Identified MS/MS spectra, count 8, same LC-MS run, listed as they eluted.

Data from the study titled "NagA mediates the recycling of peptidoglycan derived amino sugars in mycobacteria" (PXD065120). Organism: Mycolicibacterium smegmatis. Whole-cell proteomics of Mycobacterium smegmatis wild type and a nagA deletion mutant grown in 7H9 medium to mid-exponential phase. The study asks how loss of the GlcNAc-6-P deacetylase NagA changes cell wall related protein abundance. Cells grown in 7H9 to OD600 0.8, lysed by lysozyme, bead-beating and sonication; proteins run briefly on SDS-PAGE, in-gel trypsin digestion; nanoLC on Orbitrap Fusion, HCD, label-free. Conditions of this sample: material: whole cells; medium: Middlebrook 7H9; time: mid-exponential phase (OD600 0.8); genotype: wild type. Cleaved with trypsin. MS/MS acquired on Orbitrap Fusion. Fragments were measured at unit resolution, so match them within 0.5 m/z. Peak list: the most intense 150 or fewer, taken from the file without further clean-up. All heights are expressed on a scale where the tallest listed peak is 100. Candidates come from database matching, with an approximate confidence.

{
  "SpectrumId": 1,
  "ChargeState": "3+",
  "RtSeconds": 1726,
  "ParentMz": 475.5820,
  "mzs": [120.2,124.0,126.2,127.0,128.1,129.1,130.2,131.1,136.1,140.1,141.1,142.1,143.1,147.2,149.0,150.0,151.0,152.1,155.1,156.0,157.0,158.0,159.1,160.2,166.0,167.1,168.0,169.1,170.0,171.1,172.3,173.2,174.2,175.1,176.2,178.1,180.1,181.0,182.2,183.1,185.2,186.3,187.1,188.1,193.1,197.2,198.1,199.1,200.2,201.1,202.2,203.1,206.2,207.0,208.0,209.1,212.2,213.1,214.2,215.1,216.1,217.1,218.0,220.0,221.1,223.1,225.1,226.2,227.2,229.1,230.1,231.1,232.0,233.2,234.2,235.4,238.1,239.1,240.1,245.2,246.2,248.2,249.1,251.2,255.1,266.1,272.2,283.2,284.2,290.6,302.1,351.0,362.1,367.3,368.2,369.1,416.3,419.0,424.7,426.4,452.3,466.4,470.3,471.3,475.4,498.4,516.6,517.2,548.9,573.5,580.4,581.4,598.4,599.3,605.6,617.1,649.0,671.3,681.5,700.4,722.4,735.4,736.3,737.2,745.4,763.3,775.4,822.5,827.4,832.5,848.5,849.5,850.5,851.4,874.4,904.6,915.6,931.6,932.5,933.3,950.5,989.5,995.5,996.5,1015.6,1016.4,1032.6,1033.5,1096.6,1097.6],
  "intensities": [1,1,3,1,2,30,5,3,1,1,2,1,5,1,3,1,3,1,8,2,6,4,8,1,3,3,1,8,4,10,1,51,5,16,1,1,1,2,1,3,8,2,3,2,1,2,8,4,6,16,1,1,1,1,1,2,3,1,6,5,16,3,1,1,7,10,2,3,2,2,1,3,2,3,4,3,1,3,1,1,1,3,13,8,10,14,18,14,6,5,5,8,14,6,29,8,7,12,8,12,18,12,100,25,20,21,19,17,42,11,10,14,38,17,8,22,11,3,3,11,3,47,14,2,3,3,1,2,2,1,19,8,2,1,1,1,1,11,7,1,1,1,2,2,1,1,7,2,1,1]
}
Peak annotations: [(175.1, "y1 +R"), (272.2, "y2 +P"), (187.1, "y3 2+ +T"), (470.3, "y4 +P"), (598.4, "y5 +Q"), (735.4, "y6 +H"), (368.2, "y6 2+"), (848.5, "y7 +L"), (424.7, "y7 2+"), (498.4, "y8 2+ +M[Oxidation]"), (548.9, "y9 2+ +T"), (605.6, "y10 2+ +L"), (649.0, "y11 2+ +S"), (129.1, "b2 +GA"), (216.1, "b3 +S"), (452.3, "y4-H2O"), (580.4, "y5-H2O"), (581.4, "y5-NH3"), (198.1, "b3-H2O"), (471.3, "y4 13C"), (599.3, "y5 13C"), (736.3, "y6 13C"), (849.5, "y7 13C")]
Best candidate: GASLTM[Oxidation]LHQPTPR
Est. probability: 0.99
Next best: none close
Precursor error: -0.0 ppm
Intensity explained: 46%
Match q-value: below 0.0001
Residues whose order the peaks leave open: G1-A2

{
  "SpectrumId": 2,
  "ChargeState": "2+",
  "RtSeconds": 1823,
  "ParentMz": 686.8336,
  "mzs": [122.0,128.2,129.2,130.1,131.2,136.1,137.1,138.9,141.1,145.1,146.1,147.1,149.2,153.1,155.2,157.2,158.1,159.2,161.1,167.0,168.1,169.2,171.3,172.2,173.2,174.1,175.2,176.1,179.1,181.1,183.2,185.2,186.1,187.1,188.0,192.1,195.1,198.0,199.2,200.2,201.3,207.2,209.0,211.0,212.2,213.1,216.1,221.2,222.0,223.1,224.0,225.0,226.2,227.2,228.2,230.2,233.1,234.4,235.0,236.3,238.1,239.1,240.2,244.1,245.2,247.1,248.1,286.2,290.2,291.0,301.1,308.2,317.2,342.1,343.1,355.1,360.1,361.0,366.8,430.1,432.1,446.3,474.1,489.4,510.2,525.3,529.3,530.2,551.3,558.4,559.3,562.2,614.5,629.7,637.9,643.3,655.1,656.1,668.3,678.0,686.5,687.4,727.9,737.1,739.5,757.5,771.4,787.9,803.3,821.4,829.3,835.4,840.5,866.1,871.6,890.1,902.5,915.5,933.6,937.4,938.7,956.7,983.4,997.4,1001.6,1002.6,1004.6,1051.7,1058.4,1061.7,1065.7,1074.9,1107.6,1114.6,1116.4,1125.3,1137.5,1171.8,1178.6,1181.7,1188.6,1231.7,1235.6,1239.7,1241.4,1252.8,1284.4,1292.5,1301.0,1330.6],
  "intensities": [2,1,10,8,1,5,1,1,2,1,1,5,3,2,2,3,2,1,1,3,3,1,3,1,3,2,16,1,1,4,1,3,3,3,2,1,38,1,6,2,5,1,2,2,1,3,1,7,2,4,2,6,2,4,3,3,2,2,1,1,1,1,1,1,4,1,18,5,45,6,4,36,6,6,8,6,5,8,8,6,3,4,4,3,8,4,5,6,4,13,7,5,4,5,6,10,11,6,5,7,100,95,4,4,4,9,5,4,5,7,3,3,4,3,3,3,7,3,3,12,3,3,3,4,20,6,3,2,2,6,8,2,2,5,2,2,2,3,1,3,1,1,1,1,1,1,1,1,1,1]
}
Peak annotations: [(147.1, "y1 +K"), (248.1, "y2 +T"), (510.2, "y4 +M[Oxidation]D"), (821.4, "y7 +PTI"), (1178.6, "y10 +LPM[Oxidation]"), (1235.6, "y11 +G"), (195.1, "b2 +HG"), (308.2, "b3 +L"), (129.2, "y1-H2O"), (230.2, "y2-H2O"), (290.2, "b3-H2O"), (1107.6, "b10-H2O"), (167.0, "a2"), (678.0, "precursor-H2O 2+")]
Best candidate: HGLPM[Oxidation]PTIM[Oxidation]DTK
Est. probability: 0.99
Next best: none close
Precursor error: -0.0 ppm
Intensity explained: 21%
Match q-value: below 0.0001
Residues whose order the peaks leave open: P4-M5, P6-I8, M9-D10

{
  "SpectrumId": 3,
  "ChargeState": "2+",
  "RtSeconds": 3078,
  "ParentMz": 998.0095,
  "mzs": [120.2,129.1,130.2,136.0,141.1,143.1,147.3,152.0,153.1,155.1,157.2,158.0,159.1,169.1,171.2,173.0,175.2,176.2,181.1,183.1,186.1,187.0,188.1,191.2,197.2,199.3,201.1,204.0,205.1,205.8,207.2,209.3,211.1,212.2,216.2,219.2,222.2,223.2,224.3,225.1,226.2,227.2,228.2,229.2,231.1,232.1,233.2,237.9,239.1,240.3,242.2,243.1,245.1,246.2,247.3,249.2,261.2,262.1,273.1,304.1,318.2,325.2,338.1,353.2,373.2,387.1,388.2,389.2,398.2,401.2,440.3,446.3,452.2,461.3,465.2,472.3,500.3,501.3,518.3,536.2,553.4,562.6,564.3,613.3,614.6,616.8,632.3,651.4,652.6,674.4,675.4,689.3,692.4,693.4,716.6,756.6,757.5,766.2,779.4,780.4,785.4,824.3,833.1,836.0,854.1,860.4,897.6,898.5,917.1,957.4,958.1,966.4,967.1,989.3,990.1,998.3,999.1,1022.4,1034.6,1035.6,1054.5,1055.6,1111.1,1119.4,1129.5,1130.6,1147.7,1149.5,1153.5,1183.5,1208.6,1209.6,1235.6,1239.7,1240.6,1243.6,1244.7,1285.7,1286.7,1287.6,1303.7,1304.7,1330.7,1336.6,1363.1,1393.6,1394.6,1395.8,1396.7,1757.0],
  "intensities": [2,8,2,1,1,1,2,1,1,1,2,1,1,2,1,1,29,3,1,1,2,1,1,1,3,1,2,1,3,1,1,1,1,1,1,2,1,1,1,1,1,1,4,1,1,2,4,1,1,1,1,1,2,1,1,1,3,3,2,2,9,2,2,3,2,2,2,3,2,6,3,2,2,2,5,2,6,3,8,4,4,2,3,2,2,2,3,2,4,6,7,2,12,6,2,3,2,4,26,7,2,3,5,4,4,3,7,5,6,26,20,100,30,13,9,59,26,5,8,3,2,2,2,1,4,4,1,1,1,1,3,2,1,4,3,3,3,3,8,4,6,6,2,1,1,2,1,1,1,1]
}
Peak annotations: [(175.2, "y1 +R"), (389.2, "y3 +VD"), (1034.6, "y8"), (716.6, "y12 2+"), (261.2, "b2 +FL"), (318.2, "b3 +G"), (465.2, "b4 +M[Oxidation]"), (564.3, "b5 +V"), (273.1, "y2-NH3"), (233.2, "a2"), (536.2, "a5"), (692.4, "y5 or b6"), (989.3, "precursor-H2O 2+"), (1035.6, "y8 13C")]
Best candidate: FLGM[Oxidation]VKPGDQVDFRVDR
Est. probability: 0.99
Next best: none close
Precursor error: +0.0 ppm
Intensity explained: 14%
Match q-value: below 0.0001
Residues whose order the peaks leave open: F1-L2, K6-D9, Q10-R14, V15-D16

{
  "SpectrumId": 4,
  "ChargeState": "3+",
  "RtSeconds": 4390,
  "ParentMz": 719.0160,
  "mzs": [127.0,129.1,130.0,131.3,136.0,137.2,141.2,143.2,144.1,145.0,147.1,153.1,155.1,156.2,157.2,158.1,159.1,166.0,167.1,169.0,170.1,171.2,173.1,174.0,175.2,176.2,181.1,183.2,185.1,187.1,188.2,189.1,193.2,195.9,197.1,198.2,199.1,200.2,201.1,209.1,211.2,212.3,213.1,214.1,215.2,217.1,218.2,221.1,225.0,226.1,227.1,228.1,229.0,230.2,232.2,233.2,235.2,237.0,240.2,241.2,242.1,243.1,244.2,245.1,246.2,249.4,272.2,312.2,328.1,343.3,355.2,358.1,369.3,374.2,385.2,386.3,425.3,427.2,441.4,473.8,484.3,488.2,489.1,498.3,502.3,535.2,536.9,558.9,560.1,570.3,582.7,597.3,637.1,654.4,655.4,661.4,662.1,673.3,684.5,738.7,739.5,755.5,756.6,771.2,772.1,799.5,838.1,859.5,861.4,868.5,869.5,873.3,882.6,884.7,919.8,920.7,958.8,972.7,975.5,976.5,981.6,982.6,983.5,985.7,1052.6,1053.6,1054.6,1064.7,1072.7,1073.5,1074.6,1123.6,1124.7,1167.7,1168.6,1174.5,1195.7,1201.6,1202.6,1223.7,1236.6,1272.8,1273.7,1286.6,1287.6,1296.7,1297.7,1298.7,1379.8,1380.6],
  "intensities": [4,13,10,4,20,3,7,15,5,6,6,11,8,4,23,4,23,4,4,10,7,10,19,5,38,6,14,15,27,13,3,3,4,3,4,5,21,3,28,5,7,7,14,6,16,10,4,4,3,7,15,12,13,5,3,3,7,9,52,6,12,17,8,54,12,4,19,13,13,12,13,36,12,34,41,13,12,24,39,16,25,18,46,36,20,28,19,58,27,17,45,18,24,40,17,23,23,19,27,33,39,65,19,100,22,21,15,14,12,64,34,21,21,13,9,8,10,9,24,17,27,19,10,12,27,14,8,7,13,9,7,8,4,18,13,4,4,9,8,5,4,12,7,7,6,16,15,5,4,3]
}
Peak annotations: [(175.2, "y1 +R"), (427.2, "y3 +HD"), (498.3, "y4 +A"), (597.3, "y5 +V"), (654.4, "y6 +G"), (755.5, "y7 +T"), (868.5, "y8 +L"), (981.6, "y9 +I"), (1052.6, "y10 +A"), (1167.7, "y11 +D"), (1296.7, "y12 +E"), (771.2, "y14 2+ +PM[Oxidation]"), (145.0, "b2 +GS"), (502.3, "b5 +IED"), (859.5, "b8 +IPM[Oxidation]"), (1174.5, "b11 +EDA"), (157.2, "y1-H2O"), (272.2, "y2-H2O"), (127.0, "b2-H2O"), (240.2, "b3-H2O"), (369.3, "b4-H2O"), (484.3, "b5-H2O"), (655.4, "y6 13C"), (756.6, "y7 13C"), (869.5, "y8 13C"), (982.6, "y9 13C"), (1053.6, "y10 13C"), (1168.6, "y11 13C"), (1297.7, "y12 13C")]
Best candidate: GSIEDIPM[Oxidation]EDAILTGVAHDR
Est. probability: 0.99
Next best: none close
Precursor error: -0.1 ppm
Intensity explained: 32%
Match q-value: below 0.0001
Residues whose order the peaks leave open: G1-S2, I3-D5, P7-M8, H18-D19

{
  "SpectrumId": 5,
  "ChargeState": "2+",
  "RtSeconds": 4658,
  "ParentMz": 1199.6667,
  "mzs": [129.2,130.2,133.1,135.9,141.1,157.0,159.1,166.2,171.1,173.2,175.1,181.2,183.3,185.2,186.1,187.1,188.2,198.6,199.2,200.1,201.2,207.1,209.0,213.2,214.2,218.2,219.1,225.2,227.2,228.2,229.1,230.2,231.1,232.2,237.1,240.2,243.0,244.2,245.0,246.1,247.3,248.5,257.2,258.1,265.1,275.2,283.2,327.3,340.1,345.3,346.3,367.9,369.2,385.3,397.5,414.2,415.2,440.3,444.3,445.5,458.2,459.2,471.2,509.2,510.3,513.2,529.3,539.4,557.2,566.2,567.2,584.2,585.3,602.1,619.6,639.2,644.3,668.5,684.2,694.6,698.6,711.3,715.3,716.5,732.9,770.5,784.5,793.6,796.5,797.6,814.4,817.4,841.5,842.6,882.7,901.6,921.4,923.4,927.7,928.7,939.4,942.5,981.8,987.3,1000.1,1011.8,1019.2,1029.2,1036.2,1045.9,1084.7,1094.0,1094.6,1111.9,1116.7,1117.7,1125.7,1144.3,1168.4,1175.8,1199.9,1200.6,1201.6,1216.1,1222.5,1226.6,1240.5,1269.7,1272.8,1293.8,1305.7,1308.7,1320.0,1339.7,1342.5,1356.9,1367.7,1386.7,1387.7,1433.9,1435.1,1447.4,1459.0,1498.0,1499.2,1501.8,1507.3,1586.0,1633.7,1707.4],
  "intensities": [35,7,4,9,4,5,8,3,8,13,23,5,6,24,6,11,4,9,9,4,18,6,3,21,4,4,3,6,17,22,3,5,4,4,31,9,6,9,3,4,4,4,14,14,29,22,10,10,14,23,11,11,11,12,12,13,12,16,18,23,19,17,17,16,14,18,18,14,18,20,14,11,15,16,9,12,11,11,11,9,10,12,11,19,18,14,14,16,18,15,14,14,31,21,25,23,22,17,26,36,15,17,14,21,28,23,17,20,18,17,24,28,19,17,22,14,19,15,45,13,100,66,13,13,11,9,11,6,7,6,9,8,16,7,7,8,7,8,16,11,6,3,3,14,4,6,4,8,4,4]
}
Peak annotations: [(275.2, "y2 +KK"), (445.5, "y4 +AV"), (784.5, "y7 +PIE"), (841.5, "y8 +G"), (1011.8, "y10 +GL"), (1498.0, "y14"), (1094.0, "y22 2+"), (213.2, "b2 +IV"), (458.2, "b5 +STG"), (557.2, "b6 +V"), (644.3, "b7 +S"), (814.4, "b9 +GL"), (901.6, "b10 +S"), (1387.7, "b14"), (129.2, "y1-H2O"), (257.2, "y2-H2O"), (440.3, "b5-H2O"), (539.4, "b6-H2O"), (796.5, "b9-H2O"), (185.2, "a2"), (842.6, "y8 13C")]
Best candidate: IVSTGVSGLSPEIM[Oxidation]GLGPIEAVKK
Est. probability: 0.99
Next best: none close
Precursor error: -0.0 ppm
Intensity explained: 20%
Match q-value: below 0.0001
Residues whose order the peaks leave open: I1-V2, S3-G5, G8-L9, P11-M14, G15-L16, P18-E20, A21-V22

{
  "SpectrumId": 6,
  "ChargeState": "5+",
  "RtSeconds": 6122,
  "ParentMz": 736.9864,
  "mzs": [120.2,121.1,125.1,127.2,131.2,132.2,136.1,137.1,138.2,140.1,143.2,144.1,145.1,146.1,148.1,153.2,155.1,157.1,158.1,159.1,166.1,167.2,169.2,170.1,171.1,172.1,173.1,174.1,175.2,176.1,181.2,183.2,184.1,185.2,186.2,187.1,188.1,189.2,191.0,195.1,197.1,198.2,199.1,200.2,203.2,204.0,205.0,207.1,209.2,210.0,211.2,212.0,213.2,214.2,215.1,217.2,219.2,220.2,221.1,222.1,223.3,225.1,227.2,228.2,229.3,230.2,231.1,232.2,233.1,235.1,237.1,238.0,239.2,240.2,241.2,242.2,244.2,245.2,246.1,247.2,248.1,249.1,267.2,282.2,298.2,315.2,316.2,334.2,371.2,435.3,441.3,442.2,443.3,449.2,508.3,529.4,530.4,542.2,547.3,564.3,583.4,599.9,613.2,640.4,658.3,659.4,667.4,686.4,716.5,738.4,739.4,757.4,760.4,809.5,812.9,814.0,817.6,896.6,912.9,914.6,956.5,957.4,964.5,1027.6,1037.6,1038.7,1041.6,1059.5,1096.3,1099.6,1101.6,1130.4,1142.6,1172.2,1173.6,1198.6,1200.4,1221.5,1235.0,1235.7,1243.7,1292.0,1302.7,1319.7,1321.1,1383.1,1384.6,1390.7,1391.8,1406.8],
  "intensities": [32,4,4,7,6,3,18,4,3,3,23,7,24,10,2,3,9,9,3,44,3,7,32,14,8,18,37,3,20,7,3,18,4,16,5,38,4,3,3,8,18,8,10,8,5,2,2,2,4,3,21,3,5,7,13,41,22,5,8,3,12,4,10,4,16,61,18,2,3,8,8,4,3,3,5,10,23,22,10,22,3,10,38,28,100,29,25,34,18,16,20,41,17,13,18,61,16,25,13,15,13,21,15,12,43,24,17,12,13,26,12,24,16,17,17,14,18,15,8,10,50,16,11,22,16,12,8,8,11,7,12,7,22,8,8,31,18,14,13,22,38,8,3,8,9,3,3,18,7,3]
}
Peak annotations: [(175.2, "y1 +R"), (442.2, "y4 +VAP"), (529.4, "y5 +S"), (658.3, "y6 +E"), (757.4, "y7 +V"), (173.1, "b2 +TA"), (230.2, "b3 +G"), (157.1, "y1-H2O"), (640.4, "y6-H2O"), (155.1, "b2-H2O"), (1027.6, "b10-NH3"), (145.1, "a2"), (315.2, "a4"), (172.1, "y3 2+ or b4 2+"), (136.1, "immonium Y"), (530.4, "y5 13C"), (659.4, "y6 13C")]
Best candidate: TAGIPIIHIQHDSGPGSPYDVREEIGAIVESVAPR
Est. probability: 0.90
Next best: none close
Precursor error: -0.1 ppm
Intensity explained: 21%
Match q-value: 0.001
Residues whose order the peaks leave open: T1-A2, I4-I28, V32-P34

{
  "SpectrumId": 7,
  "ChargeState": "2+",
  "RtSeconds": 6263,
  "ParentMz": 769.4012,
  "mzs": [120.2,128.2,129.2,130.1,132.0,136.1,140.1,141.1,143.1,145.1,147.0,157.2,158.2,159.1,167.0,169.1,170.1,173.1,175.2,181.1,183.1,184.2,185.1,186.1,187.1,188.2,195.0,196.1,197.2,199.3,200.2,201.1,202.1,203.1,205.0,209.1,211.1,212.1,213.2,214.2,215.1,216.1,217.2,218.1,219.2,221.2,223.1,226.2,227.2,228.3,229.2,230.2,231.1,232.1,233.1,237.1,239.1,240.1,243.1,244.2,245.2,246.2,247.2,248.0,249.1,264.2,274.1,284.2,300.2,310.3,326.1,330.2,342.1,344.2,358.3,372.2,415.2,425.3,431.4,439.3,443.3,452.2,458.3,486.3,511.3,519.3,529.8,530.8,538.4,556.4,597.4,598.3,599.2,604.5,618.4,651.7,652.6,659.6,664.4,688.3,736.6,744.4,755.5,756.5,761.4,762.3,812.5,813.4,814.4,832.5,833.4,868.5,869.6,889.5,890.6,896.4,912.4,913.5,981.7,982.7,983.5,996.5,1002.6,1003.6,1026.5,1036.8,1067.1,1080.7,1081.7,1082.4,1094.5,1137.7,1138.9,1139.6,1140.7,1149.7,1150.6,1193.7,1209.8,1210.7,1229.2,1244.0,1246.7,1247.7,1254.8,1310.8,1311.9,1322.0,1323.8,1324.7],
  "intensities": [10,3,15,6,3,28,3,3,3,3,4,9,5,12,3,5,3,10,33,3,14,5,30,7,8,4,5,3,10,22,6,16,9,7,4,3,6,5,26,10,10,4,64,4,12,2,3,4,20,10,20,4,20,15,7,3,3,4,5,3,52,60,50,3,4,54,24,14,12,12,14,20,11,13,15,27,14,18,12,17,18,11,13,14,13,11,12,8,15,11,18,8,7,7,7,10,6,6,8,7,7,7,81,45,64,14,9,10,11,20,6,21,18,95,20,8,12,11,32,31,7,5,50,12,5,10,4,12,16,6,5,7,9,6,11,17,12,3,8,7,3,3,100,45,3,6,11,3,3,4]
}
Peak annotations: [(175.2, "y1 +R"), (664.4, "y5"), (761.4, "y6 +P"), (832.5, "y7 +A"), (889.5, "y8 +G"), (1002.6, "y9 +L"), (1149.7, "y10 +F"), (1246.7, "y11 +P"), (157.2, "y1-H2O"), (215.1, "y2-NH3"), (274.1, "b2-H2O"), (372.2, "b3-NH3"), (519.3, "b4-NH3"), (688.3, "b6-H2O"), (264.2, "a2"), (120.2, "immonium F"), (136.1, "immonium Y"), (159.1, "immonium W"), (762.3, "y6 13C"), (833.4, "y7 13C"), (890.6, "y8 13C"), (1150.6, "y10 13C"), (1247.7, "y11 13C")]
Best candidate: QYPFLGAPFWVGR
Est. probability: 0.99
Next best: none close
Precursor error: +0.1 ppm
Intensity explained: 31%
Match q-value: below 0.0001
Residues whose order the peaks leave open: Q1-Y2, F9-G12

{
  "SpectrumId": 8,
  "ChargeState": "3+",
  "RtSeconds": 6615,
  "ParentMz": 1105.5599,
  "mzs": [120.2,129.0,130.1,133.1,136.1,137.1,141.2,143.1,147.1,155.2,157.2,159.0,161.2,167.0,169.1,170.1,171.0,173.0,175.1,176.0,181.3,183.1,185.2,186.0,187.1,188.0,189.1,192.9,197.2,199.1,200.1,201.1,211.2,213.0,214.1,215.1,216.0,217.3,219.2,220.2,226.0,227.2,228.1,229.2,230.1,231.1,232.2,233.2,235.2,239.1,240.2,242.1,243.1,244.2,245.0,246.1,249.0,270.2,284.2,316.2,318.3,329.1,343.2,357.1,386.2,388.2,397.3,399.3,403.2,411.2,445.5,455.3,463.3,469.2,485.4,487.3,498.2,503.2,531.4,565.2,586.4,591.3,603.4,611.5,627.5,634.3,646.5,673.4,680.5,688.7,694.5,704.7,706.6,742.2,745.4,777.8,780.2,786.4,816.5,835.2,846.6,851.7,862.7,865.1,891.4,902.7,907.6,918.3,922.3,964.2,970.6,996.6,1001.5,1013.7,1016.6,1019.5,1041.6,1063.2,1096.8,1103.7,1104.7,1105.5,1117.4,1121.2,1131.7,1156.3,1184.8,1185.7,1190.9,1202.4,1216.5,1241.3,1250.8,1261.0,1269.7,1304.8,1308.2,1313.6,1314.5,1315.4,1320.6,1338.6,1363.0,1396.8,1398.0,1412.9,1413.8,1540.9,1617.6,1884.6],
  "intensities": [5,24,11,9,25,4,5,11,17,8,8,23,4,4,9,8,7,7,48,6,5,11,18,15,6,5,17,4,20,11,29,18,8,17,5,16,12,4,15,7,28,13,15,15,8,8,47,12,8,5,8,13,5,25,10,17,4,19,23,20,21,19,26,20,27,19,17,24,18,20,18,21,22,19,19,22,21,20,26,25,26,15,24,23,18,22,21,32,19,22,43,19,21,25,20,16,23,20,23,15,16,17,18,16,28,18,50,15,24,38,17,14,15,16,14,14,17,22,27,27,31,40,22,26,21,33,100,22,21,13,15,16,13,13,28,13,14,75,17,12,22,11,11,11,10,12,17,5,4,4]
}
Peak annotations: [(175.1, "y1 +R"), (232.2, "y2 +G"), (694.5, "y13 2+"), (907.6, "y17 2+"), (964.2, "y18 2+ +L"), (1013.7, "y19 2+ +V"), (1156.3, "y22 2+ +ADV"), (1184.8, "y23 2+ +G"), (1241.3, "y24 2+ +L"), (1269.7, "y25 2+ +G"), (1313.6, "y26 2+ +S"), (129.0, "b2 +AG"), (200.1, "b3 +A"), (329.1, "b4 +E"), (591.3, "b6 +DF"), (157.2, "y1-H2O"), (215.1, "y2-NH3"), (1063.2, "y20 2+ or y31 3+"), (1363.0, "y27 2+ or b27 2+"), (120.2, "immonium F"), (159.0, "immonium W")]
Best candidate: AGAEDFVSGLGADVVLPLTDGWRDAVLAATDGR
Est. probability: 0.99
Next best: none close
Precursor error: -0.0 ppm
Intensity explained: 24%
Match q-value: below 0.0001
Residues whose order the peaks leave open: A1-G2, D5-F6, A12-V14, P17-D20, G21-D31